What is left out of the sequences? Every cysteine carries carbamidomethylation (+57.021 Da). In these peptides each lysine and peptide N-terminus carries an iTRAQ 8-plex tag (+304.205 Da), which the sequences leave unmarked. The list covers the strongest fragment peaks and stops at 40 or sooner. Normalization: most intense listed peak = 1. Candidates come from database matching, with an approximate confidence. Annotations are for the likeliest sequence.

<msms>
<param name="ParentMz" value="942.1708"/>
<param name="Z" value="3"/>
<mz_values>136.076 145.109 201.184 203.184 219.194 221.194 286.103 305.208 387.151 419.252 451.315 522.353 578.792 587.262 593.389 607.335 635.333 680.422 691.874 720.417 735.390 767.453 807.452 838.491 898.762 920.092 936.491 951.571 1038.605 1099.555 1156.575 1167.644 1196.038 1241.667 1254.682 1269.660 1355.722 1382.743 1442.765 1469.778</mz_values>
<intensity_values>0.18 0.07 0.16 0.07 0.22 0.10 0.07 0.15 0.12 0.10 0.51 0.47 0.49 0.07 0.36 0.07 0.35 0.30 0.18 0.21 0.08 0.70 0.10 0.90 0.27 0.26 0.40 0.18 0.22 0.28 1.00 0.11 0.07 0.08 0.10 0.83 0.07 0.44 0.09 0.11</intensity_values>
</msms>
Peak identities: 451.315 y1, 522.353 y2, 593.389 y3, 680.422 y4, 767.453 y5, 838.491 y6, 951.571 y7, 1038.605 y8, 1167.644 y9, 1254.682 y10, 1355.722 y11, 1442.765 y12, 419.252 b1, 607.335 b3, 720.417 b4, 807.452 b5, 936.491 b6, 1099.555 b7, 1156.575 b8, 1269.660 b9, 1382.743 b10, 1469.778 b11, 1241.667 a9, 136.076 immonium Y
Sequence: NSTLSQ[+0.9840]YGILSTSESIASSAAK
Confidence: 0.99
Modified residues: deamidation on Q6
Precursor error: -2.0 ppm
Matched intensity: 74%
Protein match: Pyruvate kinase (PK2, Q2TSW9)
Location: 385-406
Taxon: Phaeodactylum tricornutum
Observed mass: 2823.491 Da

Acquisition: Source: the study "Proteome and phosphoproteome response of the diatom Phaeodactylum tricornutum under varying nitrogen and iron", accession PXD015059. Source organism: Phaeodactylum tricornutum. Sample details: material: cells. The digest was prepared with trypsin. The instrument in this experiment was LTQ Orbitrap Velos.